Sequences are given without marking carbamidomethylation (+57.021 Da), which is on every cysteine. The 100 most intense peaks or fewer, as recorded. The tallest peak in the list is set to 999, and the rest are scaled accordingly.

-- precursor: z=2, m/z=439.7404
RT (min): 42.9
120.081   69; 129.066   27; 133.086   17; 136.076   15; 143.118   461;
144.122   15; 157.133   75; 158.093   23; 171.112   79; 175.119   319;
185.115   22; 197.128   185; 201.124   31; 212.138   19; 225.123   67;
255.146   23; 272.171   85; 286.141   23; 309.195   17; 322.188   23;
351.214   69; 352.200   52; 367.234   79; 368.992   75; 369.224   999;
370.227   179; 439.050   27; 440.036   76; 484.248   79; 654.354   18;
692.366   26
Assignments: 175.119 y1, 272.171 y2, 369.224 y3, 484.248 y4, 654.354 y6, 225.123 b2, 158.093 y1-NH3, 255.146 y2-NH3, 351.214 y3-H2O, 352.200 y3-NH3, 197.128 a2, 143.118 int. IG-CO, 171.112 int. IG, 286.141 int. GID, 144.122 int. IG-CO isotope, 370.227 y3 isotope
Best hit: (pyro)-QIGIDPPR 99%
Modifications: cyclisation to pyroglutamate on the N-terminus | Formula: C39H63N11O12 | Theoretical neutral mass: 877.4658 Da | Precursor mass error: +0.5 ppm | Intensity explained: 82% | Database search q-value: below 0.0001 | Species: Homo sapiens | Residues whose order the peaks leave open: Q1-I2, G3-I4

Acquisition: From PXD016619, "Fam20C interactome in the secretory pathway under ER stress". Source organism: Homo sapiens. The study asks how the secretory pathway kinase Fam20C acts during ER stress. HepG2 cells expressing FLAG-tagged Fam20C were treated with DMSO or thapsigargin, and Fam20C-interacting proteins were immunoprecipitated and identified by LC-MS/MS. PDI immunoprecipitates were also analysed to map phosphorylation sites. Anti-FLAG immunoprecipitation from HepG2 lysates, SDS-PAGE, in-gel trypsin digestion; nano-LC on C18 column, Q Exactive, data-dependent top-20 HCD, positive mode. The peptides result from digestion with trypsin. MS/MS on Q Exactive, fragmentation by HCD.